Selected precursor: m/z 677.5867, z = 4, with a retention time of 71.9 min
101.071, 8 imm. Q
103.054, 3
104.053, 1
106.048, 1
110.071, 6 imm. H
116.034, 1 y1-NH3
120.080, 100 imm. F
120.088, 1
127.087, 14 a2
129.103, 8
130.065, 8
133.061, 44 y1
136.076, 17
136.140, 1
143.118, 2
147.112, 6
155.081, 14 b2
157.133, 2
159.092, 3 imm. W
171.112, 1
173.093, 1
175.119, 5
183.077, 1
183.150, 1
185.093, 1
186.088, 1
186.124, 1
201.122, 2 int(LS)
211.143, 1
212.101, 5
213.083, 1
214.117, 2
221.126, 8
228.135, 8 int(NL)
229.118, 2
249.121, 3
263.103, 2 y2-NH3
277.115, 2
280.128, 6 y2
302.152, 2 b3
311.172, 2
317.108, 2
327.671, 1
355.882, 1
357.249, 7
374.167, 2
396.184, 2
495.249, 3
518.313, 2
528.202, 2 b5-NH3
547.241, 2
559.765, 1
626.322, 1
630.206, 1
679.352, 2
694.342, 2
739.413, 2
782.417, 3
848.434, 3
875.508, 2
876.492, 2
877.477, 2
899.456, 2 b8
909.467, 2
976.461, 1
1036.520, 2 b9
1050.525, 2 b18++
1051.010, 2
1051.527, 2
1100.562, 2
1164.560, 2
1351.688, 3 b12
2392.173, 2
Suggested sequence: GPFENLLQHLSDPWHNTIVQTFN (prob. 90%)
Molecular formula: C124H179N33O36 | Monoisotopic mass: 2706.3190 Da | Precursor error: -0.5 ppm | Intensity explained: 60% | Bond coverage: 8 of 22 | Residues the ladder does not order: G1-P2, E4-Q8, L10-D12, P13-I18, V19-T21

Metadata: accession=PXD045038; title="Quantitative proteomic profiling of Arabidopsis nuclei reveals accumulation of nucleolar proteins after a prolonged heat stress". The sample analysed here came from Arabidopsis thaliana. Recorded for this sample: strain: Col-0; material: seedling nuclei; time: 15-day-old seedlings; medium: MS medium with 1% sucrose; extract: nuclear protein extract. The protease used was trypsin. For these measurements the instrument was Q Exactive Plus.